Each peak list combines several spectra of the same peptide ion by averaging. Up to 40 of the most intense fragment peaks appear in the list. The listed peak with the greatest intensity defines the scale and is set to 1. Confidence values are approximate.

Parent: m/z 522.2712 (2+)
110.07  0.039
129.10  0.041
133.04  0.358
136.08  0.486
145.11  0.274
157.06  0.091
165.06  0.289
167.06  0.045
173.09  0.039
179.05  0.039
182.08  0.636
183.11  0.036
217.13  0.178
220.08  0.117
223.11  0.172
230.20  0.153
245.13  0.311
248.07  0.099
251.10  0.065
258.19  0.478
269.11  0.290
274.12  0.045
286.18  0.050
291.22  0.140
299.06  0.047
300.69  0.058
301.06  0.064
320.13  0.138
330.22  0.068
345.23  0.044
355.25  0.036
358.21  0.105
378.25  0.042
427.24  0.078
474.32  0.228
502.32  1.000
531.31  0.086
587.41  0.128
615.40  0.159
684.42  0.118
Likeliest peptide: [iTRAQ4plex]-LPFIC[Carbamidomethyl]SY
How sure: near certain
Calculated mass: 1042.5279 Da; Residues the ladder does not order: none
Ion assignments: 133.04 (Imm-C(cam)) | 136.08 (Imm-Y) | 145.11 (whole tag) | 182.08 (y1) | 217.13 (internal-PF-CO) | 220.08 (internal-C[Carbamidomethyl]S-CO) | 230.20 (a1) | 245.13 (internal-PF) | 248.07 (internal-C[Carbamidomethyl]S) | 251.10 (y2-H2O) | 258.19 (b1) | 269.11 (y2) | 274.12 (internal-IC[Carbamidomethyl]) | 355.25 (b2) | 358.21 (internal-PFI) | 474.32 (a3) | 502.32 (b3) | 587.41 (a4) | 615.40 (b4)

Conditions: The origin of the sample is Plasmodium falciparum. MS2 fragmentation method: HCD.